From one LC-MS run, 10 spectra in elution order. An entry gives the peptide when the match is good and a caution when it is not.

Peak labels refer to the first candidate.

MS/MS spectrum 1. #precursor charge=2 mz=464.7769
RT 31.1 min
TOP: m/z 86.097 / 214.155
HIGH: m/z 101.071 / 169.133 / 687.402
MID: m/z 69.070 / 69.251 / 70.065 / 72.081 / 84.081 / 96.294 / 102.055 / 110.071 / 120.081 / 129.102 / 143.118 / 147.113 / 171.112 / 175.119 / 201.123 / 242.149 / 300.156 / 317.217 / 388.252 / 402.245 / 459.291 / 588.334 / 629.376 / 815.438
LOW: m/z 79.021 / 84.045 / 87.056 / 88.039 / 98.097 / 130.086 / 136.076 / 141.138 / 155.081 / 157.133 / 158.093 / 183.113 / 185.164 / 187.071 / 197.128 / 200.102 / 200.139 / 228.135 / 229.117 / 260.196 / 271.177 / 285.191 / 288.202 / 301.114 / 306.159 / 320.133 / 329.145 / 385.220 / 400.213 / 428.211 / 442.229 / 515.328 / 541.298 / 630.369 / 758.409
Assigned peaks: 147.113 -> y1 | 260.196 -> y2 | 317.217 -> y3 | 388.252 -> y4 | 459.291 -> y5 | 588.334 -> y6 | 687.402 -> y7 | 242.149 -> b2 | 541.298 -> b5 | 129.102 -> y1-H2O | 130.086 -> y1-NH3 | 101.071 -> a1 | 214.155 -> a2 | 143.118 -> int GL-CO | 171.112 -> int GL | 200.102 -> int AAG | 201.123 -> int VE-CO | 229.117 -> int VE | 300.156 -> int VEA | 329.145 -> int EAAG | 72.081 -> Imm-V | 84.045 -> Imm-E-H2O | 84.081 -> Imm-K-NH3 | 86.097 -> Imm-L/I | 102.055 -> Imm-E
Proposed peptide: (cam)-AIVEAAGLK [fair]

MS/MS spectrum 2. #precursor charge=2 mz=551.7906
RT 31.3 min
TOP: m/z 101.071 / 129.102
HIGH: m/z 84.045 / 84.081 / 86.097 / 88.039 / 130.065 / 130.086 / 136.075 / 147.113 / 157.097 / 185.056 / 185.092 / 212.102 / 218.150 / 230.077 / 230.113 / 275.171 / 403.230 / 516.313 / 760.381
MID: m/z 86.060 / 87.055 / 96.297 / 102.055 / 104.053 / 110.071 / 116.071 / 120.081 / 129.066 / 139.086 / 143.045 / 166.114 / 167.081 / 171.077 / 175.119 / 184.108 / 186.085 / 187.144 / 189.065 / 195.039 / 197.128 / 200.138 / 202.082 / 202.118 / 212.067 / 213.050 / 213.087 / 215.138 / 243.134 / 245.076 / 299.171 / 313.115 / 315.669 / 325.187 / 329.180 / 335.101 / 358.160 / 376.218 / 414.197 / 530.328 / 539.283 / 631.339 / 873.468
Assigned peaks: 147.113 -> y1 | 218.150 -> y2 | 403.230 -> y4 | 516.313 -> y5 | 631.339 -> y6 | 760.381 -> y7 | 873.468 -> y8 | 129.066 -> b1 | 230.113 -> b2 | 129.102 -> y1-H2O | 130.086 -> y1-NH3 | 200.138 -> y2-H2O | 329.180 -> y3-NH3 | 212.102 -> b2-H2O | 325.187 -> b3-H2O | 101.071 -> a1 | 202.118 -> a2 | 299.171 -> int LGQ | 358.160 -> int LED | 414.197 -> int DLGQ | 84.045 -> Imm-E-H2O | 84.081 -> Imm-K-NH3 | 86.097 -> Imm-L/I | 88.039 -> Imm-D | 102.055 -> Imm-E
Proposed peptide: (cam)-ATLEDLGQAK [good]
Source protein: Chaperonin GroEL (groEL, P0A6F7); Position in protein: 312-321; Species: Escherichia coli

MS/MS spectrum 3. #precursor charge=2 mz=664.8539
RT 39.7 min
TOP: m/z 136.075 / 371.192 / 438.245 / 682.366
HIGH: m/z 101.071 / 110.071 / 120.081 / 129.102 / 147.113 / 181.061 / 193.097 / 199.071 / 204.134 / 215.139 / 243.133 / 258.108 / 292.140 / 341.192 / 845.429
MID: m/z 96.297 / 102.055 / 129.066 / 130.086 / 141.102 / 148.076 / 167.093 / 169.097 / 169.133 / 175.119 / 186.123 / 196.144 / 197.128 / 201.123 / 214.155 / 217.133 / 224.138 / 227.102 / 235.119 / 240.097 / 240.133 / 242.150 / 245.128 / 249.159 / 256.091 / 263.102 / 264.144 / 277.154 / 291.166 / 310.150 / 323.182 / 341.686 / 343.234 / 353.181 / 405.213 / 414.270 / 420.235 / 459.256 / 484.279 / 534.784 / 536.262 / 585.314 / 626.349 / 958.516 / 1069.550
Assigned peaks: 147.113 -> y1 | 341.192 -> y2 | 438.245 -> y3 | 585.314 -> y4 | 682.366 -> y5 | 341.686 -> y5 2+ | 845.429 -> y6 | 958.516 -> y7 | 243.133 -> b2 | 371.192 -> b3 | 484.279 -> b4 | 129.102 -> y1-H2O | 130.086 -> y1-NH3 | 323.182 -> y2-H2O | 420.235 -> y3-H2O | 1069.550 -> y8-NH3 | 353.181 -> b3-H2O | 215.139 -> a2 | 214.155 -> int QL-CO | 217.133 -> int PF-CO | 240.097 -> int EQ-H2O | 242.150 -> int QL | 245.128 -> int PF | 249.159 -> int LY-CO | 258.108 -> int EQ | 264.144 -> int PH(cam)-CO | 277.154 -> int LY | 292.140 -> int PH(cam) | 405.213 -> int QLY | 536.262 -> int PFPH(cam) | 101.071 -> Imm-Q | 102.055 -> Imm-E | 110.071 -> Imm-H | 120.081 -> Imm-F | 136.075 -> Imm-Y
Proposed peptide: IEQLYPFPH(cam)K [fair]

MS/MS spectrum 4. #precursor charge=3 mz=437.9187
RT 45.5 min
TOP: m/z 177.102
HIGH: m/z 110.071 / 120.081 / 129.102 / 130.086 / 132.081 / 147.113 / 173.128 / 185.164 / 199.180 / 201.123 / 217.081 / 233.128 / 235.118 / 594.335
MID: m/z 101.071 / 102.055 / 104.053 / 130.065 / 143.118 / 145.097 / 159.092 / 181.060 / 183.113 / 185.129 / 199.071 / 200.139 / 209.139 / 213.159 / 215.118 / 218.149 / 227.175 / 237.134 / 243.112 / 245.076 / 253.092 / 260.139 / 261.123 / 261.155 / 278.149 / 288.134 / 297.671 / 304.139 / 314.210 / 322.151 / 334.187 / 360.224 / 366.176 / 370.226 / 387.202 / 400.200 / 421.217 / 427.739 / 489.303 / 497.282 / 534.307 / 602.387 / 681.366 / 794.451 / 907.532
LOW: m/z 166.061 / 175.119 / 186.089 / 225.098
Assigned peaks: 147.113 -> y1 | 261.155 -> y2 | 360.224 -> y3 | 497.282 -> y4 | 594.335 -> y5 | 297.671 -> y5 2+ | 681.366 -> y6 | 794.451 -> y7 | 907.532 -> y8 | 129.102 -> y1-H2O | 130.086 -> y1-NH3 | 288.134 -> b2-H2O | 387.202 -> b3-H2O | 177.102 -> a1 | 278.149 -> a2 | 304.139 -> int SPH-H2O | 322.151 -> int SPH | 334.187 -> int PHV | 421.217 -> int SPHV | 110.071 -> Imm-H | 120.081 -> Imm-F
Proposed peptide: (cam)-FTVLISPHVNK [fair]

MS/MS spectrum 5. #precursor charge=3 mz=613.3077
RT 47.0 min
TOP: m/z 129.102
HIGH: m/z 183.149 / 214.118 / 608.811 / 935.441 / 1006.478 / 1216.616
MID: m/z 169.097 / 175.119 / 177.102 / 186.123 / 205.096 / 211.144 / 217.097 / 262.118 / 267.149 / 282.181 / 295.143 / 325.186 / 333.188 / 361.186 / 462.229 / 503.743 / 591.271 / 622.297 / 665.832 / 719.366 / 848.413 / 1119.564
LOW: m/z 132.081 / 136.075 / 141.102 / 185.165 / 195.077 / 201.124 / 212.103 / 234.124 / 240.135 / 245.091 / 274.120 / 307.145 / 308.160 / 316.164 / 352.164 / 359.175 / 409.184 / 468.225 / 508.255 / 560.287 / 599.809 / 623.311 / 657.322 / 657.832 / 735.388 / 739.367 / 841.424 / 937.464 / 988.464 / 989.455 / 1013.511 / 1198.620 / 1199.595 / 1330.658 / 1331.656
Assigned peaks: 175.119 -> y1 | 333.188 -> y3 | 462.229 -> y4 | 591.271 -> y5 | 719.366 -> y6 | 848.413 -> y7 | 935.441 -> y8 | 468.225 -> y8 2+ | 1006.478 -> y9 | 503.743 -> y9 2+ | 560.287 -> y10 2+ | 1216.616 -> y11 | 608.811 -> y11 2+ | 1330.658 -> y12 | 665.832 -> y12 2+ | 739.367 -> y13 2+ | 214.118 -> b2 | 361.186 -> b3 | 508.255 -> b4 | 622.297 -> b5 | 316.164 -> y3-NH3 | 988.464 -> y9-H2O | 989.455 -> y9-NH3 | 1199.595 -> y11-NH3 | 599.809 -> y11-H2O 2+ | 657.322 -> y12-NH3 2+ | 129.102 -> a1 | 186.123 -> a2 | 177.102 -> int GF-CO | 183.149 -> int PI-CO | 205.096 -> int GF | 211.144 -> int PI | 212.103 -> int NP | 234.124 -> int FN-CO | 262.118 -> int FN | 267.149 -> int FF-CO | 282.181 -> int PIA | 295.143 -> int FF | 325.186 -> int NPI | 352.164 -> int GFF | 409.184 -> int FFN | 1331.656 -> y12 M+1
Proposed peptide: (cam)-VGFFNPIASEKEEGTR [fair]

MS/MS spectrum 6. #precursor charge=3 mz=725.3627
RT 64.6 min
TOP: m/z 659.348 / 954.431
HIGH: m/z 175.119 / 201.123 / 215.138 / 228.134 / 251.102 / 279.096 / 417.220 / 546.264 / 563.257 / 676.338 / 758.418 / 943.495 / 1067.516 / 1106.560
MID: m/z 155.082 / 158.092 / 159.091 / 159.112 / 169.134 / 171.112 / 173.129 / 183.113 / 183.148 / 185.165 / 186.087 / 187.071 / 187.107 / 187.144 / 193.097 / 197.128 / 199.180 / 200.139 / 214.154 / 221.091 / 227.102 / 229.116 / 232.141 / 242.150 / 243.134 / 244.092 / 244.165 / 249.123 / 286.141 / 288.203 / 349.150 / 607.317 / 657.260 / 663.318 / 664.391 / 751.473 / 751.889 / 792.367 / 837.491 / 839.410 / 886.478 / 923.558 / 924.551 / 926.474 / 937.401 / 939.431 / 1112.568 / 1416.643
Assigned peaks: 175.119 -> y1 | 232.141 -> y2 | 417.220 -> y4 | 546.264 -> y5 | 659.348 -> y6 | 758.418 -> y7 | 886.478 -> y8 | 943.495 -> y9 | 1106.560 -> y10 | 563.257 -> b5 | 676.338 -> b6 | 839.410 -> b7 | 954.431 -> b8 | 1067.516 -> b9 | 158.092 -> y1-NH3 | 926.474 -> y9-NH3 | 937.401 -> b8-NH3 | 186.087 -> int GQ | 187.071 -> int AD | 193.097 -> int YG-CO | 200.139 -> int QV-CO | 201.123 -> int DI-CO | 215.138 -> int IE-CO | 221.091 -> int YG | 228.134 -> int QV | 229.116 -> int DI | 243.134 -> int IE | 244.092 -> int GAD | 251.102 -> int YD-CO | 279.096 -> int YD | 349.150 -> int YGQ
Proposed peptide: RYGADIYDIYGQVIEGQGR isolated at M+1 [firm]
Source protein: Alpha-2-macroglobulin (yfhM, P76578); Position in protein: 923-941; Species: Escherichia coli

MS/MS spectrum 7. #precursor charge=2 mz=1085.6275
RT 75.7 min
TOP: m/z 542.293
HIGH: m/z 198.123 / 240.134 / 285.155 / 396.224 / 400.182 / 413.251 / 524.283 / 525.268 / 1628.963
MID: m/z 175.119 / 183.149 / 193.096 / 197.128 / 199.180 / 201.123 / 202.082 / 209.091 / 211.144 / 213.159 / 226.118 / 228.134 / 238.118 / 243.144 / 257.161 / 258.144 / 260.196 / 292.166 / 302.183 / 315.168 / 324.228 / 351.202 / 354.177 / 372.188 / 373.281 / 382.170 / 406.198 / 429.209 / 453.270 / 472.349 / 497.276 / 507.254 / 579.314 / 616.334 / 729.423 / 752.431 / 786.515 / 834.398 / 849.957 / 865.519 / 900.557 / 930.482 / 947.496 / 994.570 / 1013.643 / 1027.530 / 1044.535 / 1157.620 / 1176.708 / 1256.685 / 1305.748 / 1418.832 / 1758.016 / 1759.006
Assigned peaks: 260.196 -> y2 | 373.281 -> y3 | 472.349 -> y4 | 786.515 -> y7 | 900.557 -> y8 | 1013.643 -> y9 | 1176.708 -> y10 | 1305.748 -> y11 | 1418.832 -> y12 | 1628.963 -> y14 | 1758.016 -> y15 | 285.155 -> b2 | 413.251 -> b3 | 542.293 -> b4 | 752.431 -> b6 | 865.519 -> b7 | 994.570 -> b8 | 1157.620 -> b9 | 579.314 -> b9 2+ | 849.957 -> b14 2+ | 396.224 -> b3-NH3 | 524.283 -> b4-H2O | 525.268 -> b4-NH3 | 257.161 -> a2 | 183.149 -> int PI-CO | 202.082 -> int NS | 211.144 -> int PI | 213.159 -> int IV | 228.134 -> int LN | 240.134 -> int KE-H2O | 243.144 -> int NK | 258.144 -> int KE | 315.168 -> int LNS | 324.228 -> int PII | 354.177 -> int NKE-H2O | 372.188 -> int NKE | 406.198 -> int IEY | 429.209 -> int LNSN | 453.270 -> int EPII | 616.334 -> int PIIEY | 729.423 -> int PIIEYL | 1759.006 -> y15 M+1
Proposed peptide: (cam)-LNKEPIIEYLNSNIVLLK [fair]

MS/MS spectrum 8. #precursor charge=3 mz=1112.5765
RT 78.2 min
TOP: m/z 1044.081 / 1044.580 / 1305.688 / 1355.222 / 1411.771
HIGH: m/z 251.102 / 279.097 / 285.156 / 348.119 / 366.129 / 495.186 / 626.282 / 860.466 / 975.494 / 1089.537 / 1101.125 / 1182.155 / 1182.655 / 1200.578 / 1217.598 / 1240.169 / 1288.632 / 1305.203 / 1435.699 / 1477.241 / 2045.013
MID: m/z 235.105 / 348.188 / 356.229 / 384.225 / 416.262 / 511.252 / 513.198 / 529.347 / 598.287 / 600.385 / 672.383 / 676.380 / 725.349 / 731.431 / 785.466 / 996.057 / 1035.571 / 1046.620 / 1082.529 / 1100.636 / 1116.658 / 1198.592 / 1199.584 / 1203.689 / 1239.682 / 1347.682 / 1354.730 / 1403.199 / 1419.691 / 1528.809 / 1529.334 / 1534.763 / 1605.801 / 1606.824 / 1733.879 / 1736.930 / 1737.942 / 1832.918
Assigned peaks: 672.383 -> y6 | 785.466 -> y7 | 1116.658 -> y10 | 1203.689 -> y11 | 1411.771 -> y13 | 1736.930 -> y16 | 1044.081 -> y19 2+ | 1100.636 -> y20 2+ | 1182.155 -> y21 2+ | 1239.682 -> y22 2+ | 1305.203 -> y23 2+ | 1354.730 -> y24 2+ | 279.097 -> b2 | 366.129 -> b3 | 513.198 -> b4 | 626.282 -> b5 | 725.349 -> b6 | 860.466 -> y16-NH3 2+ | 1035.571 -> y19-NH3 2+ | 348.119 -> b3-H2O | 495.186 -> b4-H2O | 251.102 -> a2 | 598.287 -> a5 | 676.380 -> int PPRPLD | 1044.580 -> y19 2+ M+1 | 1182.655 -> y21 2+ M+1 | 1355.222 -> y24 2+ M+1 | 1737.942 -> y16 M+1
Proposed peptide: DYSFLVMDYLPPRPLDAHSAFILGQQIAR isolated at M+2 [firm]
Source protein: Probable ketoamine kinase YniA (yniA, P58065); Position in protein: 84-112; Species: Escherichia coli

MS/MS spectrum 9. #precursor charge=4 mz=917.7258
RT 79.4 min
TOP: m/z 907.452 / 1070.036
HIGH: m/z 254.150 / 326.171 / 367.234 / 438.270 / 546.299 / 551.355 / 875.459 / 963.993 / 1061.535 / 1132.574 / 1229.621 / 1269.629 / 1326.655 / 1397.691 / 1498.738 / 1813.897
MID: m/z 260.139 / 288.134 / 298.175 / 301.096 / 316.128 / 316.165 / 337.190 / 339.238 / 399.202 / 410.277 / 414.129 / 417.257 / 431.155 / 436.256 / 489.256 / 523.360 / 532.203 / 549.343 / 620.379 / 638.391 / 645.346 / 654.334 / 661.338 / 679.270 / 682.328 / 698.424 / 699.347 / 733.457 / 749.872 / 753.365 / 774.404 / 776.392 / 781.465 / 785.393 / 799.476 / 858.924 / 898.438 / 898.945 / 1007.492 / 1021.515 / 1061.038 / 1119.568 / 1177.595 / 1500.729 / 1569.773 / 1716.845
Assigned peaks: 417.257 -> y3 | 546.299 -> y4 | 774.404 -> y6 | 875.459 -> y7 | 1061.535 -> y8 | 1132.574 -> y9 | 1269.629 -> y10 | 1326.655 -> y11 | 1397.691 -> y12 | 699.347 -> y12 2+ | 1498.738 -> y13 | 749.872 -> y13 2+ | 1569.773 -> y14 | 785.393 -> y14 2+ | 1716.845 -> y15 | 858.924 -> y15 2+ | 1813.897 -> y16 | 907.452 -> y16 2+ | 963.993 -> y17 2+ | 1021.515 -> y18 2+ | 1070.036 -> y19 2+ | 1119.568 -> y20 2+ | 298.175 -> b3 | 638.391 -> b7 | 776.392 -> y14-H2O 2+ | 898.438 -> y16-H2O 2+ | 898.945 -> y16-NH3 2+ | 1061.038 -> y19-H2O 2+ | 337.190 -> b4-H2O | 436.256 -> b5-H2O | 549.343 -> b6-H2O | 620.379 -> b7-H2O | 733.457 -> b8-H2O | 254.150 -> int PGV | 260.139 -> int TW-CO | 288.134 -> int TW | 316.128 -> int WE | 316.165 -> int PFA | 326.171 -> int PDI | 367.234 -> int LPGV | 431.155 -> int WED | 438.270 -> int PGVLA | 532.203 -> int TWED | 551.355 -> int PGVLAI
Proposed peptide: SLPGVLAIFTWEDVPDIPFATAGHAWTLDENKR isolated at M+1 [firm]
Source protein: Xanthine dehydrogenase molybdenum-binding subunit (xdhA, Q8X6C7); Position in protein: 49-81; Species: Escherichia coli

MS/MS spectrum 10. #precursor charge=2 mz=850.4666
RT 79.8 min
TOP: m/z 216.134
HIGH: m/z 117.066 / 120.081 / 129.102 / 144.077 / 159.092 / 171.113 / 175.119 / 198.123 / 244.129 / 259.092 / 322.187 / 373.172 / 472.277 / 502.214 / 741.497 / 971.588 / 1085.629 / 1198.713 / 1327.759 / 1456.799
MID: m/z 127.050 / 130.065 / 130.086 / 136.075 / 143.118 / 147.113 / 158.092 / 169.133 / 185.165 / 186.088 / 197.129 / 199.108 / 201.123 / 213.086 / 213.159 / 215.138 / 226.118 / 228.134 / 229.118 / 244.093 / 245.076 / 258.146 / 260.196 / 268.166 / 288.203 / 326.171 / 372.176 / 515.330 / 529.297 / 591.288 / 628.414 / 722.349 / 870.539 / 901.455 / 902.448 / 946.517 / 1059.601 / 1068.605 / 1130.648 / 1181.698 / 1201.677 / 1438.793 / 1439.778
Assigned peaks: 175.119 -> y1 | 288.203 -> y2 | 515.330 -> y4 | 628.414 -> y5 | 741.497 -> y6 | 870.539 -> y7 | 971.588 -> y8 | 1085.629 -> y9 | 1198.713 -> y10 | 1327.759 -> y11 | 1456.799 -> y12 | 244.129 -> b2 | 373.172 -> b3 | 502.214 -> b4 | 158.092 -> y1-NH3 | 1068.605 -> y9-NH3 | 1181.698 -> y10-NH3 | 1438.793 -> y12-H2O | 1439.778 -> y12-NH3 | 226.118 -> b2-H2O | 117.066 -> a1 | 216.134 -> a2 | 201.123 -> int VE-CO | 228.134 -> int LN | 229.118 -> int VE | 259.092 -> int EE | 372.176 -> int EEL
Proposed peptide: (cam)-SVEELNTELLNLLR [tentative]

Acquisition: The specimen is from Escherichia coli. The peptides result from digestion with trypsin. Precursors were fragmented using HCD; instrument: Q Exactive.